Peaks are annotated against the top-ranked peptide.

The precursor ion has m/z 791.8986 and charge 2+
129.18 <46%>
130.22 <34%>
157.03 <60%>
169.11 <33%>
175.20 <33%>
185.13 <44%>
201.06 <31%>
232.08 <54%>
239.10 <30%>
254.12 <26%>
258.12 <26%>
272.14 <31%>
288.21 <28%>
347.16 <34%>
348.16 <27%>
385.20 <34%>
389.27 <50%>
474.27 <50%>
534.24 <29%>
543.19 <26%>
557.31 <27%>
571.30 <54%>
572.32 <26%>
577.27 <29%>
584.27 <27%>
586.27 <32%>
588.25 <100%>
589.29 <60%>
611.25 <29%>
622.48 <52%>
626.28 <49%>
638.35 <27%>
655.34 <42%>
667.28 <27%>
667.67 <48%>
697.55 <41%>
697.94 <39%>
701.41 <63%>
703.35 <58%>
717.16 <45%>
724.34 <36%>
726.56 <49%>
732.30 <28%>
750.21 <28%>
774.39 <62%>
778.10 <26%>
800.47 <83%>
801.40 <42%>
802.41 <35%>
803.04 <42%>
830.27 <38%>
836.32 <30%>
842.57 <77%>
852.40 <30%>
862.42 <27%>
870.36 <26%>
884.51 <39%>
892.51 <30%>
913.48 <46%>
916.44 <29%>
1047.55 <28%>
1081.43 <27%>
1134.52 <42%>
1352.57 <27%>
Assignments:
129.18	y(1)-H2O+
157.03	a(2)+
185.13	b(2)+
254.12	b(3)-H2O+
258.12	y(2)-H2O+
272.14	b(3)+
389.27	y(3)+
586.27	b(6)+
830.27	b(8)+
884.51	y(7)+
916.44	a(9)+
1081.43	b(10)+
Best match: SPSAENIMNHIIEK
Certainty: secure
Modified residues: none; Monoisotopic mass: 1581.7821 Da; Mass error: +0.4 ppm; Protein's organism: Trichodesmium erythraeum; Order taken from the database: S1-P2, A4-N6, N9-H10, I12-K14

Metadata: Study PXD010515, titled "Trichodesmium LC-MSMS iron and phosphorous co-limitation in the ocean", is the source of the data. The sample under study is from Trichodesmium erythraeum IMS101. Conditions of this sample: strain: IMS101. Protein cleavage by trypsin. These spectra were measured on Orbitrap Fusion. The fragment scans are low resolution (about ±0.5 m/z).